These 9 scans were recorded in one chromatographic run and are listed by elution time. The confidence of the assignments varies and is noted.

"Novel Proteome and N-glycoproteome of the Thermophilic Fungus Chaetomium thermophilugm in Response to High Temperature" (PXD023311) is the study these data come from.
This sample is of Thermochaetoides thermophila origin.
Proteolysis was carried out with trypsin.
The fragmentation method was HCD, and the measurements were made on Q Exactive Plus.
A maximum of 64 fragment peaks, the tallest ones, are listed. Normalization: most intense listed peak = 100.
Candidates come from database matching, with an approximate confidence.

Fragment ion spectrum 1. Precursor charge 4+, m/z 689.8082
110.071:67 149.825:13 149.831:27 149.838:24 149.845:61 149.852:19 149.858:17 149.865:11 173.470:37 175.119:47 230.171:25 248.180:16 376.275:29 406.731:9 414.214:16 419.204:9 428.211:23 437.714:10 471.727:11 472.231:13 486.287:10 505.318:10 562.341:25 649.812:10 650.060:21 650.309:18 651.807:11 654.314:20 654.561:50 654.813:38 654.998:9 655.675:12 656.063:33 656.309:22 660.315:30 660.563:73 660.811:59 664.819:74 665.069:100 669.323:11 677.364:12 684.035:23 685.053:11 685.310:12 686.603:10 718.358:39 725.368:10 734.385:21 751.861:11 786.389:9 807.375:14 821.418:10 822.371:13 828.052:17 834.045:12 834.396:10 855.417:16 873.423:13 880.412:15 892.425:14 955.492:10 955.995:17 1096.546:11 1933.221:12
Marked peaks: 376.28 is y1; 505.32 is y2; 562.34 is y3; 677.36 is y4; 734.39 is y5; 821.42 is y6; 855.42 is b7; 428.21 is b7(2+); 419.20 is b7-H2O(2+); 685.31 is precursor-H2O(4+); 110.07 is imm(H); 230.17 is tag ion
Plausible peptides: {"(tmt)-EHSGGSAGTSGGGGGN(deam)GSGM(ox)SSGN(deam)GEK(tmt)": 0.55, "(tmt)-EHSGGSAGTSGGGGGNGSGM(ox)SSGN(deam)GEK(tmt) via the M+1 peak": 0.15}

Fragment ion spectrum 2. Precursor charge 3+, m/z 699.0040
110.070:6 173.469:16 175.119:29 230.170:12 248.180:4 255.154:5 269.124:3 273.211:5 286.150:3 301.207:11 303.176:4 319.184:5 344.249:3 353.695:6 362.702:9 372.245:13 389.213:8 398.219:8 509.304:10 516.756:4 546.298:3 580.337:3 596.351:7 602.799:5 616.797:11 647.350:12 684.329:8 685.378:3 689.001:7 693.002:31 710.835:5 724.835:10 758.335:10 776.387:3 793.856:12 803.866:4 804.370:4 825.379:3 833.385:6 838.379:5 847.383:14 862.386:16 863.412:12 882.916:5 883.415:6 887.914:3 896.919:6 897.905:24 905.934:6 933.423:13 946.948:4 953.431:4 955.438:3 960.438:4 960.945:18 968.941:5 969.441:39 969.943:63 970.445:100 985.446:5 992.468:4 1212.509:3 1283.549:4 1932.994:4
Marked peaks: nothing assigned
Plausible peptides: no reliable match

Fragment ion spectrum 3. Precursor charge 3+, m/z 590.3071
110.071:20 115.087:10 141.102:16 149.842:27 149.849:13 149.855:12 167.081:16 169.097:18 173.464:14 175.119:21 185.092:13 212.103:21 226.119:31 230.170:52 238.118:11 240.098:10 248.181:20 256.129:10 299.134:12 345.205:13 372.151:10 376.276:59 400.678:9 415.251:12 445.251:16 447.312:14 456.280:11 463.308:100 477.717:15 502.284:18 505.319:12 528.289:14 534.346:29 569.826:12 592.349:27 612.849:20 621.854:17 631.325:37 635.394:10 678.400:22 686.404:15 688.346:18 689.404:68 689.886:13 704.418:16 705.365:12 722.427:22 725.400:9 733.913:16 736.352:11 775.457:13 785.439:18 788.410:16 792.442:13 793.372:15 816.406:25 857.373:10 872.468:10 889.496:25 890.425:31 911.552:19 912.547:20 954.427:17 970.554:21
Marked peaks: 376.28 is y1; 463.31 is y2; 678.40 is y4; 792.44 is y5; 889.50 is y6; 445.25 is y6(2+); 372.15 is b4; 872.47 is y6-NH3; 970.55 is y7-H2O; 240.10 is b3-H2O; 299.13 is int. PNS; 230.17 is tag ion
Plausible peptides: {"AGENPQPSVPNSQSK(tmt)": 0.90}
Calculated mass: 1767.8954 Da
Share of listed intensity explained: 27%
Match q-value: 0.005
Species: Chaetomium thermophilum

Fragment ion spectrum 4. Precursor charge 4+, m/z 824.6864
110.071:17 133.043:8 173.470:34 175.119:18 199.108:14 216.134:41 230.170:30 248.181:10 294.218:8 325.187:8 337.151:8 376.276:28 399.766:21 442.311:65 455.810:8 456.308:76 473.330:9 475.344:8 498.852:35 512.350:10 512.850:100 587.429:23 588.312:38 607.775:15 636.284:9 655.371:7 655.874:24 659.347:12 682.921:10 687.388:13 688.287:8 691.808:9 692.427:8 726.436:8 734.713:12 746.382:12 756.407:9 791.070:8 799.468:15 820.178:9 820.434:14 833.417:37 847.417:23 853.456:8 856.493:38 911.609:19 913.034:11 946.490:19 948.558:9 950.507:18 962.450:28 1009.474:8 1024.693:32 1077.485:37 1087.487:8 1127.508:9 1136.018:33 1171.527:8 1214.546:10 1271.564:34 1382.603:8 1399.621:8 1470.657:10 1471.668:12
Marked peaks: 175.12 is y1; 588.31 is y5; 659.35 is y6; 746.38 is y7; 833.42 is y8; 962.45 is y9; 1077.49 is y10; 1214.55 is y11; 607.78 is y11(2+); 1271.56 is y12; 636.28 is y12(2+); 1399.62 is y13; 1470.66 is y14; 1087.49 is y21(2+); 1136.02 is y22(2+); 587.43 is b1; 294.22 is b1(2+); 399.77 is b3(2+); 911.61 is b4; 456.31 is b4(2+); 1024.69 is b5; 512.85 is b5(2+); 799.47 is b11(2+); 856.49 is b12(2+); 913.03 is b13(2+); 948.56 is b14(2+); 1382.60 is y13-NH3; 1127.51 is y22-NH3(2+); 682.92 is b9-H2O(2+); 726.44 is b10-H2O(2+); 820.18 is precursor-NH3(4+); 325.19 is int. PNL; 110.07 is imm(H); 230.17 is tag ion; 820.43 is precursor-NH3(4+) isotope; 1471.67 is y14 isotope
Plausible peptides: {"(tmt)-K(tmt)PNLIPSSSSQNLAQGHDESSAPSQTR via the M+1 peak": 0.99}
Calculated mass: 3293.7006 Da
Share of listed intensity explained: 63%
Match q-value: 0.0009
Species: Chaetomium thermophilum

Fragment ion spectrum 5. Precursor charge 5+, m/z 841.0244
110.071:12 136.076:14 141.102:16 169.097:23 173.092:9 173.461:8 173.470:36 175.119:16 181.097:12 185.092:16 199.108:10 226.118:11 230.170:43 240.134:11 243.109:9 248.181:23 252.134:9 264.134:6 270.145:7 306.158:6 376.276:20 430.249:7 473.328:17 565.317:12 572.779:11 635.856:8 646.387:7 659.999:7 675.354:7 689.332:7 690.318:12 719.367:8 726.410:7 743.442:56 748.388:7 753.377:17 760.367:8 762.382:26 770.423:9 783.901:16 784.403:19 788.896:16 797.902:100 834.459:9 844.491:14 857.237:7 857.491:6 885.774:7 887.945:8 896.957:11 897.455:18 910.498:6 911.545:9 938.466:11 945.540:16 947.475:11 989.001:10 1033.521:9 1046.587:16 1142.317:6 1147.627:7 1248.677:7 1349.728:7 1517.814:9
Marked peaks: 175.12 is y1; 646.39 is y6; 743.44 is y7; 844.49 is y8; 945.54 is y9; 1046.59 is y10; 1147.63 is y11; 1248.68 is y12; 1349.73 is y13; 1517.81 is y15; 690.32 is b4; 675.35 is b9(2+); 762.38 is b11(2+); 797.90 is b12(2+); 896.96 is b14(2+); 947.48 is b15(2+); 1033.52 is b17(2+); 726.41 is y7-NH3; 565.32 is y11-H2O(2+); 753.38 is b11-H2O(2+); 788.90 is b12-H2O(2+); 887.95 is b14-H2O(2+); 938.47 is b15-H2O(2+); 989.00 is b16-H2O(2+); 141.10 is int. AP-CO; 169.10 is int. AP; 173.09 is int. TA; 181.10 is int. PT-H2O; 185.09 is int. PS; 199.11 is int. PT; 226.12 is int. QP; 243.11 is int. NQ; 252.13 is int. APT-H2O; 270.15 is int. APT; 230.17 is tag ion; 897.46 is b14(2+) isotope
Plausible peptides: {"(tmt)-TEDDGK(tmt)GSTSSAPTTTATGSENQPATTTTTTPSLASLR via the M+2 peak": 0.75, "(tmt)-TEDDGK(tmt)GSTSSAPTTTATGSEN(deam)QPATTTTTTPSLASLR via the M+1 peak": 0.10}
Species: Chaetomium thermophilum

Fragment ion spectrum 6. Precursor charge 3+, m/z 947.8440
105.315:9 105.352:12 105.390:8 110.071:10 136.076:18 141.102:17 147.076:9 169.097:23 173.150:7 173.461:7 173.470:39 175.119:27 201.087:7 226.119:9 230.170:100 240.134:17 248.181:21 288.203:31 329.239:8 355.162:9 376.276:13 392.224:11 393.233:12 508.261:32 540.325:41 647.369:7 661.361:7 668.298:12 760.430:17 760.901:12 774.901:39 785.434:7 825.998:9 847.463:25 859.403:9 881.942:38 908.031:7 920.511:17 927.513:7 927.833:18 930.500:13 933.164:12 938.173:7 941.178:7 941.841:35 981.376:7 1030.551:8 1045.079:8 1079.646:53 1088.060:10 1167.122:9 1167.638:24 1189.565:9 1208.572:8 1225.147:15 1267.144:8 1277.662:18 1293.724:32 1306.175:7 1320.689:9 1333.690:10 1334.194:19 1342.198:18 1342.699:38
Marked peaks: 175.12 is y1; 288.20 is y2; 1079.65 is y7; 540.33 is y7(2+); 393.23 is b1; 508.26 is b2; 774.90 is b10(2+); 941.18 is precursor-H2O(3+); 136.08 is imm(Y); 230.17 is tag ion
Plausible peptides: {"(tmt)-YDSSASSTYK(tmt)PN(deam)GTK(tmt)FEIR via the M+2 peak": 0.50}

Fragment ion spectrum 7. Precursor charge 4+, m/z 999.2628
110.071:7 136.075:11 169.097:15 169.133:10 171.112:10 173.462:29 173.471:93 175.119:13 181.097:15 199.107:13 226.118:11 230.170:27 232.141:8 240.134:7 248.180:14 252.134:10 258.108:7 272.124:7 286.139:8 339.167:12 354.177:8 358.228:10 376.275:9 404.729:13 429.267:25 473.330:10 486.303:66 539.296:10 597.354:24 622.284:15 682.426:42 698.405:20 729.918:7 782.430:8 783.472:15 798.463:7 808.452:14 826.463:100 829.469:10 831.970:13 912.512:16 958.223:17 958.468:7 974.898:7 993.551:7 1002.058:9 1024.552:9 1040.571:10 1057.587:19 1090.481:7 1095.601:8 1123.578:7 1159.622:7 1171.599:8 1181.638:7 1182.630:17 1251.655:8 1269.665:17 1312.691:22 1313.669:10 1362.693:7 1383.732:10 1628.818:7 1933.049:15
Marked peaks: 175.12 is y1; 486.30 is y4; 682.43 is y6; 783.47 is y7; 912.51 is y8; 1040.57 is y9; 1312.69 is y12; 1383.73 is y13; 1628.82 is y16; 1171.60 is y23(2+); 1362.69 is y27(2+); 358.23 is b1; 429.27 is b2; 597.35 is b4; 698.41 is b5; 826.46 is b6; 1024.55 is b8; 1095.60 is b9; 1182.63 is b10; 1269.67 is b11; 808.45 is b6-H2O; 1251.66 is b11-H2O; 798.46 is a6; 169.10 is int. AP; 171.11 is int. PT-CO; 181.10 is int. PT-H2O; 199.11 is int. PT; 226.12 is int. QP; 240.13 is int. APA; 258.11 is int. QE; 272.12 is int. SSP; 286.14 is int. SPT; 230.17 is tag ion
Plausible peptides: {"(tmt)-QAPATQPTASSPTPSSITSPVEGSTAGSQQETPVPLTR via the M+1 peak": 0.99}
Calculated mass: 3992.0177 Da
Share of listed intensity explained: 59%
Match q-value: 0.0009
Species: Chaetomium thermophilum

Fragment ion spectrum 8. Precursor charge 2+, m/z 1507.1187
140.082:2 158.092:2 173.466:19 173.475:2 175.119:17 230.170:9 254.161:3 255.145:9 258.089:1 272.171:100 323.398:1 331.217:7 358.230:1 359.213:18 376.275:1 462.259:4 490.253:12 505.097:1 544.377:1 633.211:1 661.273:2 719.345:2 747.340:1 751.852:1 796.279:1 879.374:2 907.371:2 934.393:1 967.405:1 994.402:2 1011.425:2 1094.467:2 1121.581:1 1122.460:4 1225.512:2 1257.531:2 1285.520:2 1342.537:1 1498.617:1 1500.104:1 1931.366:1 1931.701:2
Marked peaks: 175.12 is y1; 272.17 is y2; 661.27 is y6; 934.39 is y8; 1225.51 is y11; 359.21 is b1; 490.25 is b2; 747.34 is b4; 907.37 is b5; 994.40 is b6; 1122.46 is b7; 1285.52 is b8; 1342.54 is b9; 158.09 is y1-NH3; 254.16 is y2-H2O; 255.15 is y2-NH3; 331.22 is a1; 462.26 is a2; 719.35 is a4; 879.37 is a5; 1094.47 is a7; 1257.53 is a8; 258.09 is int. PC(cam); 633.21 is int. PC(cam)C(cam)SQ; 796.28 is int. PC(cam)C(cam)SQY; 230.17 is tag ion
Plausible peptides: {"(tmt)-EMPC(cam)C(cam)SQYGQC(cam)GVGAYC(cam)LGGC(cam)DPR via the M+2 peak": 0.98}
Calculated mass: 3010.2162 Da
Share of listed intensity explained: 84%
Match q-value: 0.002
Species: Chaetomium thermophilum

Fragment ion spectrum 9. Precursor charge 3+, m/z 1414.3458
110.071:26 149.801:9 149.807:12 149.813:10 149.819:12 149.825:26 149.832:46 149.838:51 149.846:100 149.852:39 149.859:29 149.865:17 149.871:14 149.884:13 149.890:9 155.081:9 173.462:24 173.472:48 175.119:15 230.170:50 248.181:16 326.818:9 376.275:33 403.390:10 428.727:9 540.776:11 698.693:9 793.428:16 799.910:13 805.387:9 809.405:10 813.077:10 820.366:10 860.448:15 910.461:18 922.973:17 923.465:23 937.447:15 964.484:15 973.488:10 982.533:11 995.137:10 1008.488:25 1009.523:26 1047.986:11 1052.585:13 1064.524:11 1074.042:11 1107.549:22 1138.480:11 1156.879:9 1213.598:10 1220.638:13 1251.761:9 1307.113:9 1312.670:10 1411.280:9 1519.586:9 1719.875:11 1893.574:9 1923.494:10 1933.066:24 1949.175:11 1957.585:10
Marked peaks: 376.28 is y1; 793.43 is y5; 1213.60 is y9; 1312.67 is y10; 1047.99 is y18(2+); 937.45 is b6; 1008.49 is b7; 1107.55 is b8; 1220.64 is b9; 922.97 is b15(2+); 973.49 is b16(2+); 805.39 is b5-NH3; 799.91 is b13-H2O(2+); 964.48 is b16-H2O(2+); 1064.52 is b18-NH3(2+); 110.07 is imm(H); 230.17 is tag ion
Plausible peptides: {"(tmt)-TYQAEDAVLTGTHIDTAQPGYTGSGYVTGFDQSSDK(tmt) via the M+2 peak": 0.55, "(tmt)-TYQAEDAVLTGTHIDTAQ(deam)PGYTGSGYVTGFDQSSDK(tmt) via the M+1 peak": 0.35}
Species: Chaetomium thermophilum